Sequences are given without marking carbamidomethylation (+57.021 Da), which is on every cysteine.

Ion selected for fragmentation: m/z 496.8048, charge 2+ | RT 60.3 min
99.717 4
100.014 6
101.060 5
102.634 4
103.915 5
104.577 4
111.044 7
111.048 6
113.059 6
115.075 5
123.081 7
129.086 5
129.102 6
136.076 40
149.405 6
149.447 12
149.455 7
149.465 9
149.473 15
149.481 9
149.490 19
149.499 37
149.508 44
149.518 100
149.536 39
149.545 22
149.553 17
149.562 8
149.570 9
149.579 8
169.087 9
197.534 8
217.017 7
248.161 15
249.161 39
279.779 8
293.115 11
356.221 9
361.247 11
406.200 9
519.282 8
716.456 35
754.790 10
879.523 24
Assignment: IYELLLTK
Posterior probability: 99%
Close rivals: nothing close
Mods: none | Formula: C48H81N9O13 | Theoretical neutral mass: 991.5954 Da | Error: -0.3 ppm | Bond coverage: 6 of 7 | From protein: Tetratricopeptide repeat protein, putative (PBANKA_0822500, A0A509ANV9) | Protein positions: 835-842 | Organism: Plasmodium berghei | Measured neutral mass: 991.595 Da | Order taken from the database: T7-K8
Assigned peaks: 248.161 [y2], 361.247 [y3], 716.456 [y6], 879.523 [y7], 406.200 [b3], 519.282 [b4], 129.102 [y1-H2O], 249.161 [a2], 356.221 [int. ELL], 136.076 [immonium Y]

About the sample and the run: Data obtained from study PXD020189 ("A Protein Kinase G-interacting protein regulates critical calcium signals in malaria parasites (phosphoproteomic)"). Organism of origin: Plasmodium berghei ANKA. Sample details: strain: ANKA. Digestion: trypsin. Instrument | Orbitrap Fusion Lumos.